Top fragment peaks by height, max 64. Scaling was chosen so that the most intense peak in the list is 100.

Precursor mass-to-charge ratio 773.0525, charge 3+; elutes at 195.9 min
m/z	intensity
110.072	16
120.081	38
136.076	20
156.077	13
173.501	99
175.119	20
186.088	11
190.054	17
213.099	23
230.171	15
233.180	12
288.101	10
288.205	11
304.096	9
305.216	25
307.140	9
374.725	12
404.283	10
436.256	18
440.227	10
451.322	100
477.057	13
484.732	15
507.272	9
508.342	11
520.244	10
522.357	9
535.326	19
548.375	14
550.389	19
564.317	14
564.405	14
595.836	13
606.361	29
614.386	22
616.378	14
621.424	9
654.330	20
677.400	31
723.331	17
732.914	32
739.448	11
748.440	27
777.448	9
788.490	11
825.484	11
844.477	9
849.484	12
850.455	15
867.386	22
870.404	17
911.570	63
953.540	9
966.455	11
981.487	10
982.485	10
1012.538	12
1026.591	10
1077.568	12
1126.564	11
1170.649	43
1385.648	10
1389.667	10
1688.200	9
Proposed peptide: [+304.2071]-MVAAATNNLC[+57.0215]EAANAAVQGH
P(correct): 0.99
Intensity explained: 20%
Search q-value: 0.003
From protein: Talin-1 (Tln1, P26039)
Termini: one end was not made by the enzyme
Matched peaks: 110.072 [immonium H], 156.077 [y1], 213.099 [y2], 305.216 [tag ion], 436.256 [b1], 440.227 [y4], 535.326 [b2], 606.361 [b3], 677.400 [b4], 748.440 [b5], 849.484 [b6], 1077.568 [b8]

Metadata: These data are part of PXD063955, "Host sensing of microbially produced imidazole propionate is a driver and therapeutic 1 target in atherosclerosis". Species sampled: Mus musculus. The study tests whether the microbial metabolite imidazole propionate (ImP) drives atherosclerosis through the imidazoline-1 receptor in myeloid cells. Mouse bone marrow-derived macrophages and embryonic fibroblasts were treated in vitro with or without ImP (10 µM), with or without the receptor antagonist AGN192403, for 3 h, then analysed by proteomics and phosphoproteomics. Proteins were proteolysed with trypsin. The fragmentation method was HCD, and the measurements were made on Orbitrap Fusion.